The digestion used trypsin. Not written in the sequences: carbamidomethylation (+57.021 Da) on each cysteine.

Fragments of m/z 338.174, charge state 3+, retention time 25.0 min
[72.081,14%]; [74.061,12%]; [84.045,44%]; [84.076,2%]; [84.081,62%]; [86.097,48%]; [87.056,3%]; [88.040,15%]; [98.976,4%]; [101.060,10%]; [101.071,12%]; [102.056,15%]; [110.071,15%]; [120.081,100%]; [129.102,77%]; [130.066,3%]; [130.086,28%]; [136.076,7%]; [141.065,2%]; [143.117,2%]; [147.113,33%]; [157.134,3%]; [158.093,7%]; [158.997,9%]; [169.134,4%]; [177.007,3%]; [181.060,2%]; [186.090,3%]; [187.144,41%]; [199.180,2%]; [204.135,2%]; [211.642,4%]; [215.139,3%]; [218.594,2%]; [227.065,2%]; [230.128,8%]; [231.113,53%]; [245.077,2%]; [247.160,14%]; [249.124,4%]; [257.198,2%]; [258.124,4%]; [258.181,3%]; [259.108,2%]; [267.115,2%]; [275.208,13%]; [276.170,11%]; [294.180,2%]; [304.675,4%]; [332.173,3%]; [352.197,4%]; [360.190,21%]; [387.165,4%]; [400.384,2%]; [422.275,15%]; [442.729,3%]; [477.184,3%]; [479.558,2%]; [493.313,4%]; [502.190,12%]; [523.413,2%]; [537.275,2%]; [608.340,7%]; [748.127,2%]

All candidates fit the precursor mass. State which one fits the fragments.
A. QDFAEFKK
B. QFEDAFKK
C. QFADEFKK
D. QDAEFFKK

Answer: B, QFEDAFKK.

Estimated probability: 0.99
Annotation:
74.061  y1++
84.045  immonium E-H2O
84.081  immonium K-NH3
88.040  immonium D
101.071  a1
102.056  immonium E
120.081  immonium F
129.102  y1-H2O
130.086  y1-NH3
147.113  y1
211.642  y3++
247.160  y4++
257.198  y2-H2O
258.124  b2-H2O
258.181  y2-NH3
259.108  b2-NH3
275.208  y2
304.675  y5++
332.173  parent-H2O+++
360.190  y6-H2O++
387.165  b3-H2O
422.275  y3
442.729  y7++
493.313  y4
502.190  b4-H2O
608.340  y5